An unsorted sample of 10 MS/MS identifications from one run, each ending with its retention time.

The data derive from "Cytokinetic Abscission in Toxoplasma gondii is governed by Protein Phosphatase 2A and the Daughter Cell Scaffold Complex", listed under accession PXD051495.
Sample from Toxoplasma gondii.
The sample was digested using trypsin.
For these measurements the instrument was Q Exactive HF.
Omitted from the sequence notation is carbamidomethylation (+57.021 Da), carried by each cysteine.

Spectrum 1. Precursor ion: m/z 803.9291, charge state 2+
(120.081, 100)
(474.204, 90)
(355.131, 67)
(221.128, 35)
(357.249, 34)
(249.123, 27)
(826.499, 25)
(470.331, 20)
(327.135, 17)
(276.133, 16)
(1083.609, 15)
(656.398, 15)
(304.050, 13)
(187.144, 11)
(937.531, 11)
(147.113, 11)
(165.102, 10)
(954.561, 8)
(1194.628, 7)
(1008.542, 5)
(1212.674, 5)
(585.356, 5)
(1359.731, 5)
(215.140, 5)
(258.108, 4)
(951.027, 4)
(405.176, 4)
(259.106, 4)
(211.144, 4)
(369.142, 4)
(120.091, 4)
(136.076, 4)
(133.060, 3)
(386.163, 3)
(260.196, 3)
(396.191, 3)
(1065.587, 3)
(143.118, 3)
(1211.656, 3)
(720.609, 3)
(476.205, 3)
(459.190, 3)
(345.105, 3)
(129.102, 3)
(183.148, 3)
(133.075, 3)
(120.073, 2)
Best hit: TFFQEQGIADLPIK
Estimated probability: 99%
Fragment ions:
* 120.081 = immonium F
* 129.102 = y1-H2O
* 147.113 = y1
* 183.148 = int LP-CO
* 211.144 = int LP
* 221.128 = a2
* 249.123 = b2
* 258.108 = int QE
* 260.196 = y2
* 276.133 = int FQ
* 357.249 = y3
* 396.191 = b3
* 405.176 = int FQE
* 470.331 = y4
* 585.356 = y5
* 656.398 = y6
* 826.499 = y8
* 937.531 = y9-NH3
* 954.561 = y9
* 1065.587 = y10-H2O
* 1083.609 = y10
* 1194.628 = y11-NH3
* 1211.656 = y11
Eluted at 77.5 min

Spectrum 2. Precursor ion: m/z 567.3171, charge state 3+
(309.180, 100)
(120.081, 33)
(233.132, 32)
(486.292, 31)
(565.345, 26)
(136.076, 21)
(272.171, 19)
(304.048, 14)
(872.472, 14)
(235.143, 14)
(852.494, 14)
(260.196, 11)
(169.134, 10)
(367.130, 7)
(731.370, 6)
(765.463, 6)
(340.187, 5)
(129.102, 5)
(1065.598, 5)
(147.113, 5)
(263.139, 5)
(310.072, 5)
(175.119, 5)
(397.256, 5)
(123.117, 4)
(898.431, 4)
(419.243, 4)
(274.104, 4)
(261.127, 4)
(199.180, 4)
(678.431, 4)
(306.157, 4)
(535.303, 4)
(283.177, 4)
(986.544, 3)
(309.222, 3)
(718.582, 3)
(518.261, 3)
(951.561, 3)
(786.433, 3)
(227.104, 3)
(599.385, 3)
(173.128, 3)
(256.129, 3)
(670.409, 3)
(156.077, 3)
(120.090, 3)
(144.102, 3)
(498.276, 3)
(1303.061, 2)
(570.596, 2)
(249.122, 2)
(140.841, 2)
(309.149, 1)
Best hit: VYTATVNVSSIPAHLK
Estimated probability: 99%
Fragment ions:
* 129.102 = y1-H2O
* 136.076 = immonium Y
* 147.113 = y1
* 235.143 = a2
* 260.196 = y2
* 263.139 = b2
* 283.177 = y5 2+
* 306.157 = int PAH
* 397.256 = y3
* 419.243 = int IPAH
* 518.261 = b5-H2O
* 565.345 = y5
* 678.431 = y6
* 731.370 = b7-H2O
* 765.463 = y7
* 852.494 = y8
* 951.561 = y9
* 1065.598 = y10
Eluted at 49.4 min

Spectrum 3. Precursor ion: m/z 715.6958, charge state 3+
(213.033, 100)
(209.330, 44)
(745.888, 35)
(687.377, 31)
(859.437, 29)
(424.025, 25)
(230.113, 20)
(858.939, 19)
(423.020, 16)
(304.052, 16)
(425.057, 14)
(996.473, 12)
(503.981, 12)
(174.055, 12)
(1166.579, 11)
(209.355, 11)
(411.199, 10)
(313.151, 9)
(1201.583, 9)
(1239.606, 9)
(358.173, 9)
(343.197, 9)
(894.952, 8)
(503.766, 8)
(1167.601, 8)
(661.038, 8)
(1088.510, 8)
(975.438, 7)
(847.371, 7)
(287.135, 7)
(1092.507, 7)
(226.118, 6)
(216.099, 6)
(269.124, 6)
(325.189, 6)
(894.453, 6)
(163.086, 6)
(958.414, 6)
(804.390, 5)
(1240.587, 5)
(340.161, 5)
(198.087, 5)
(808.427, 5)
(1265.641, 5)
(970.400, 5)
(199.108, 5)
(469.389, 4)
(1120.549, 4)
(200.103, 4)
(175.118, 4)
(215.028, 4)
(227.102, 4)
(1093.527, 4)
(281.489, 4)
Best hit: ASGAAAPEPQVGLHGDPSLSQR
Estimated probability: 99%
Fragment ions:
* 175.118 = y1
* 198.087 = b3-H2O
* 200.103 = int GAA
* 216.099 = b3
* 269.124 = b4-H2O
* 287.135 = b4
* 325.189 = int PQV
* 340.161 = b5-H2O
* 358.173 = b5
* 411.199 = b6-H2O
* 687.377 = y6
* 745.888 = y14 2+
* 858.939 = y16 2+
* 859.437 = y8
* 894.453 = y17 2+
* 894.952 = y17 2+ 13C
* 996.473 = y9
* 1166.579 = y11
* 1265.641 = y12
Eluted at 33.9 min

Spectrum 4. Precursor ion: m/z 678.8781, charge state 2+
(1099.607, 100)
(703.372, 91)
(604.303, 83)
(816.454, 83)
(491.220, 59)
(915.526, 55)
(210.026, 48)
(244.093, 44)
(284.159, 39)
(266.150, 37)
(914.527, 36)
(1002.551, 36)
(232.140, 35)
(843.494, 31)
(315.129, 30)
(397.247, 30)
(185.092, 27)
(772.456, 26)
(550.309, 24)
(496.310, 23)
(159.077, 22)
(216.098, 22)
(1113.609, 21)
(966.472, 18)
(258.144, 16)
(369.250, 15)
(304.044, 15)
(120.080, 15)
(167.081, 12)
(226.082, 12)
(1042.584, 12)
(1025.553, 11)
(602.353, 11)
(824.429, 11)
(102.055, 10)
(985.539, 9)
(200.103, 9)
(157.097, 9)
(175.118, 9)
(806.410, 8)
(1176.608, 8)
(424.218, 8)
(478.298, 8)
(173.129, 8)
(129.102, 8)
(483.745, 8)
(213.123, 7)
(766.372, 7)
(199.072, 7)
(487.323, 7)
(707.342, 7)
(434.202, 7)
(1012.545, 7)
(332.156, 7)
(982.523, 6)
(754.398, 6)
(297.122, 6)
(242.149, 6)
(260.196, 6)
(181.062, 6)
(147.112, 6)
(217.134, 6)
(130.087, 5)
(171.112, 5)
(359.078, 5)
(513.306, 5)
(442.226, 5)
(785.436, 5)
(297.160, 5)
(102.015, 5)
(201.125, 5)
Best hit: TGVPSVIVIGSDGR
Estimated probability: 99%
Fragment ions:
* 129.102 = int GV-CO
* 157.097 = int GV
* 159.077 = b2
* 167.081 = int PS-H2O
* 171.112 = int IG
* 175.118 = y1
* 185.092 = int PS
* 232.140 = y2
* 258.144 = b3
* 266.150 = int VPS-H2O
* 284.159 = int VPS
* 424.218 = b5-H2O
* 434.202 = y4
* 442.226 = b5
* 491.220 = y5
* 496.310 = int PSVIV
* 550.309 = y11 2+
* 604.303 = y6
* 703.372 = y7
* 816.454 = y8
* 915.526 = y9
* 1002.551 = y10
* 1099.607 = y11
Eluted at 55.7 min

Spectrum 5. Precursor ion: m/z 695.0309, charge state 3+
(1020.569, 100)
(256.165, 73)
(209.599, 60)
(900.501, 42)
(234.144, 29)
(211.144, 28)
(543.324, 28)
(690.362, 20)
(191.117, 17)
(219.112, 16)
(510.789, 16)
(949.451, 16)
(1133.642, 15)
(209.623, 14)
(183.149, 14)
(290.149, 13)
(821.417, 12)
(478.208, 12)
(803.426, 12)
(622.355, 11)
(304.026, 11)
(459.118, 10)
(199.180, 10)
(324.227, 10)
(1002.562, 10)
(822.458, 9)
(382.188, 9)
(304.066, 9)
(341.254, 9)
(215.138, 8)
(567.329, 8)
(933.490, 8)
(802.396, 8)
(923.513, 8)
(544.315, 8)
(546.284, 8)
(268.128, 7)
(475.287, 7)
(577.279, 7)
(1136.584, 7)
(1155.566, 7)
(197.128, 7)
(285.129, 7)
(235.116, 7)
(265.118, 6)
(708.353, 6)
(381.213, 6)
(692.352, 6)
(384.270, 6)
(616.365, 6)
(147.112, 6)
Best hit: AFAFHLDFPHPIIVEDSK
Estimated probability: 90%
Fragment ions:
* 147.112 = y1
* 191.117 = a2
* 219.112 = b2
* 234.144 = y2
* 290.149 = b3
* 324.227 = int PII
* 382.188 = int FPH
* 478.208 = y4
* 577.279 = y5
* 690.362 = y6
* 802.396 = b7
* 803.426 = b14 2+
* 900.501 = y8
* 949.451 = b8
Looks chimeric with: AAILPTSIFLTNK (2+, m/z 694.91): b3 256.165, y4 475.287, y5 622.355, y8 923.513, y9 1020.569
Eluted at 80.5 min

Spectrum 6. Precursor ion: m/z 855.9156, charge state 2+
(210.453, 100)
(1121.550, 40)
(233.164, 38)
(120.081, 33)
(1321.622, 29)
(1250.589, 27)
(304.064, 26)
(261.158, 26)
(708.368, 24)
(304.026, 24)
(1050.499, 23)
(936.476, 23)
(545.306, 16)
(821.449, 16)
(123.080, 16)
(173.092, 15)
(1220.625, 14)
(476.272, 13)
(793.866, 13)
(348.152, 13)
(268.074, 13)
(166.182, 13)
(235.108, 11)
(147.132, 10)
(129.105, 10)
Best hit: LFEAEANDLYADIAR
Estimated probability: 90%
Fragment ions:
* 120.081 = immonium F
* 233.164 = a2
* 235.108 = int YA
* 261.158 = b2
* 348.152 = int FEA
* 545.306 = y5
* 708.368 = y6
* 821.449 = y7
* 936.476 = y8
* 1121.550 = y10
* 1250.589 = y11
* 1321.622 = y12
Eluted at 79.8 min

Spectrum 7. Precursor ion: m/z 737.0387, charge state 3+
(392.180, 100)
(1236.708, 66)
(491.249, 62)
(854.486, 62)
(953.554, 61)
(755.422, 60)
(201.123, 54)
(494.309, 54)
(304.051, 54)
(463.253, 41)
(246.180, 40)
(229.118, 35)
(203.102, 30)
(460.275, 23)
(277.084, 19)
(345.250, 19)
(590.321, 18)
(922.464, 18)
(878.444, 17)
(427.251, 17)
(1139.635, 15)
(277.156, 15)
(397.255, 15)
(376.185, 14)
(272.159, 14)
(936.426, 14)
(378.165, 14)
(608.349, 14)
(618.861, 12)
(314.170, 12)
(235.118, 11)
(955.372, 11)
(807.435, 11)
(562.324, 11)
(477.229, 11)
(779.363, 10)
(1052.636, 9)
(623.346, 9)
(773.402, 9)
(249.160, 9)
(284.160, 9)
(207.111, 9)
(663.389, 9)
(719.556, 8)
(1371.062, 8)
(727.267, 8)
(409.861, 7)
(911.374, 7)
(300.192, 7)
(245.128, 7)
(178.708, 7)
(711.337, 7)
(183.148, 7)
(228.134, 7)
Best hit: DLFAM(+15.99)ESYPSVVVFNPHLK
Estimated probability: 99%
Fragment ions:
* 201.123 = a2
* 229.118 = b2
* 235.118 = int PH
* 277.084 = int M(+15.99)E
* 284.160 = int PSV
* 376.185 = b3
* 397.255 = y3
* 494.309 = y4
* 608.349 = y5
* 618.861 = y11 2+
* 755.422 = y6
* 854.486 = y7
* 953.554 = y8
* 1236.708 = y11
Eluted at 82.1 min

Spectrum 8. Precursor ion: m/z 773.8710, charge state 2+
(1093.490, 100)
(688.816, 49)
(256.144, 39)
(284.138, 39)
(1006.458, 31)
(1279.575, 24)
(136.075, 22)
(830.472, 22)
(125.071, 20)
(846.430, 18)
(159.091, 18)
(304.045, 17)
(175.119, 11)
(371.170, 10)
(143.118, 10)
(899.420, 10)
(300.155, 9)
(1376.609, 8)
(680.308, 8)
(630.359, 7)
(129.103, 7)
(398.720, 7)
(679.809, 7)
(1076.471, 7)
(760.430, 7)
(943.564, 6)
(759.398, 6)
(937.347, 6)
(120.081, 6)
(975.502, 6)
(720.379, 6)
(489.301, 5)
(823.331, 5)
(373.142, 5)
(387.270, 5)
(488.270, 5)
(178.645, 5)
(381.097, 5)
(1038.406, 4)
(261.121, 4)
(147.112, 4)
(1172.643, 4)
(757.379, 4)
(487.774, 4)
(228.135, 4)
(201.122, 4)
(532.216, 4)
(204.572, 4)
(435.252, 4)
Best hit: GLPWSCSENEIVR
Estimated probability: 99%
Fragment ions:
* 143.118 = a2
* 159.091 = immonium W
* 175.119 = y1
* 256.144 = int PW-CO
* 284.138 = int PW
* 371.170 = int PWS
* 387.270 = y3
* 630.359 = y5
* 679.809 = y11-H2O 2+
* 680.308 = y11-NH3 2+
* 688.816 = y11 2+
* 759.398 = y6
* 846.430 = y7
* 1006.458 = y8
* 1076.471 = y9-NH3
* 1093.490 = y9
* 1279.575 = y10
Eluted at 58.8 min

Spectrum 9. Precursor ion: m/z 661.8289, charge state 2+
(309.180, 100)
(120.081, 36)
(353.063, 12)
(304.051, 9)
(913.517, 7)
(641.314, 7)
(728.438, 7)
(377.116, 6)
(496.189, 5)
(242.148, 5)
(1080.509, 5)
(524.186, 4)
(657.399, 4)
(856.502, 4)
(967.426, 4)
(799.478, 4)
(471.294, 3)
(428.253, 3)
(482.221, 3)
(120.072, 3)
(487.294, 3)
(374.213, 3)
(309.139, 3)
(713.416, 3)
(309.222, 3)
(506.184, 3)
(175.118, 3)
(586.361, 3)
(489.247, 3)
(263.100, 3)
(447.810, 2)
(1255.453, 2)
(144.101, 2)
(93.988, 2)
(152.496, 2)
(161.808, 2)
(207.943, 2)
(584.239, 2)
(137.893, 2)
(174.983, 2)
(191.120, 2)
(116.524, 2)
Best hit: FDM(+15.99)GGAAAVLGAAR
Estimated probability: 99%
Fragment ions:
* 120.081 = immonium F
* 175.118 = y1
* 242.148 = int AAV
* 263.100 = b2
* 374.213 = y4
* 487.294 = y5
* 524.186 = b5
* 586.361 = y6
* 657.399 = y7
* 728.438 = y8
* 799.478 = y9
* 856.502 = y10
* 913.517 = y11
Eluted at 47.8 min

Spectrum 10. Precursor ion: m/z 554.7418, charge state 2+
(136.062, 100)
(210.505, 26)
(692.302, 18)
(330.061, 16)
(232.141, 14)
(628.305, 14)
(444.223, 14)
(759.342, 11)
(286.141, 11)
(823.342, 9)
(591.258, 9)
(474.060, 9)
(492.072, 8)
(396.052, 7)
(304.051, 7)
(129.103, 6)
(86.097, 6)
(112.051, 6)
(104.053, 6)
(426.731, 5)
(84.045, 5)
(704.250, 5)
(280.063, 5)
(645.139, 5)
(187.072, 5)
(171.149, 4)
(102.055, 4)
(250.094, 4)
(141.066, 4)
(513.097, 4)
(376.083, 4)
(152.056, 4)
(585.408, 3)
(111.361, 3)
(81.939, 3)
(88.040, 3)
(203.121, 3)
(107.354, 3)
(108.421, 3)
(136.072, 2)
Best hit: ADVMTM(+15.99)PDGR
Estimated probability: 99%
Fragment ions:
* 88.040 = immonium D
* 104.053 = immonium M
* 187.072 = b2
* 232.141 = y2
* 286.141 = b3
* 444.223 = y4
* 591.258 = y5
* 628.305 = y6-CH4SO
* 692.302 = y6
* 823.342 = y7
Eluted at 16.2 min